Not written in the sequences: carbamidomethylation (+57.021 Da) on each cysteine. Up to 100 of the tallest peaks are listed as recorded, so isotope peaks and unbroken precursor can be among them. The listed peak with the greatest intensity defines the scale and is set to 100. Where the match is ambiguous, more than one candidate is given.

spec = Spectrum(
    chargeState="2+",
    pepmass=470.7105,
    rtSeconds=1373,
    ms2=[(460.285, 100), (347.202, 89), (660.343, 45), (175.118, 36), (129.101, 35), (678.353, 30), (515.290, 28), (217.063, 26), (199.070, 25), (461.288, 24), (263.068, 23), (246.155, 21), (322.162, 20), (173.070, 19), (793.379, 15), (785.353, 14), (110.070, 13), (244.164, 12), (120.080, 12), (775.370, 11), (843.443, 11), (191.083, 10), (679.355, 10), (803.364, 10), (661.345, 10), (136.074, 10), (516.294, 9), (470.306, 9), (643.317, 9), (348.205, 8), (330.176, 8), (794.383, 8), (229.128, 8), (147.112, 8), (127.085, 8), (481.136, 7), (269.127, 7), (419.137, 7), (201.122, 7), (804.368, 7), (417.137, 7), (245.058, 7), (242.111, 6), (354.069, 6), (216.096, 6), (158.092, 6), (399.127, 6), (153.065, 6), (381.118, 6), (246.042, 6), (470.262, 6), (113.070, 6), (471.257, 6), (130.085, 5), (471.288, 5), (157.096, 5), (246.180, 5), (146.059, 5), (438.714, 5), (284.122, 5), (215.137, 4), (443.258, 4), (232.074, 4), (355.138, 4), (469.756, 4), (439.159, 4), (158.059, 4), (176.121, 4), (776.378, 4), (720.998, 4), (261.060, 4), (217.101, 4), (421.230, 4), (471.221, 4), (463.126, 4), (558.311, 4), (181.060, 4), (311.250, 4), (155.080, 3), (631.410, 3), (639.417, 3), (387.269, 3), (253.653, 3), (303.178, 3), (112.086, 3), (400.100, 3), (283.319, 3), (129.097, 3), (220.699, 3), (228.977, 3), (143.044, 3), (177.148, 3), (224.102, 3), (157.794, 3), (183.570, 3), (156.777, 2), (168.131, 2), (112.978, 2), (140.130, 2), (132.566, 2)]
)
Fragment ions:
immonium R-NH3: 112.086
y(1)-NH3: 158.092
y(1): 175.118
y(1) 13C: 176.121
b(2)-CH4SO: 199.070
internal-IT: 215.137
y(2)-NH3: 229.128
b(2)-H2O: 245.058
y(2): 246.155
b(2): 263.068
y(3)-NH3: 330.176
y(3): 347.202
y(3) 13C: 348.205
b(3)-CH4SO: 417.137
p-CH4SO++: 438.714
y(4)-NH3: 443.258
y(4): 460.285
y(4) 13C: 461.288
b(3)-H2O: 463.126
b(3): 481.136
y(5)-H2O: 660.343
y(5)-H2O 13C: 661.345
y(5): 678.353
y(5) 13C: 679.355
y(6)-H2O: 775.370
y(6)-H2O 13C: 776.378
y(6): 793.379
y(6) 13C: 794.383
Interpretation: M(ox)DW(diox)ITAR
Match confidence: very likely, 90%
PTMs: oxidation on M1 and dioxidation on W3
Monoisotopic mass: 939.4120 Da
Precursor error: -5.9 ppm
From protein: 1,4-dihydroxy-2-naphthoyl-CoA synthase (menB, A5FG70)
Protein's organism: Flavobacterium johnsoniae
Stretches of unproven order: none

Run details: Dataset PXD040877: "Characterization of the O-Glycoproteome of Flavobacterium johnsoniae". Sample from Flavobacterium johnsoniae UW101. Sample conditions: strain: UW101; material: soluble fraction; extract: SDS-PAGE gel bands, trypsin digest. The peptides result from digestion with trypsin. Instrument: Orbitrap Fusion Lumos.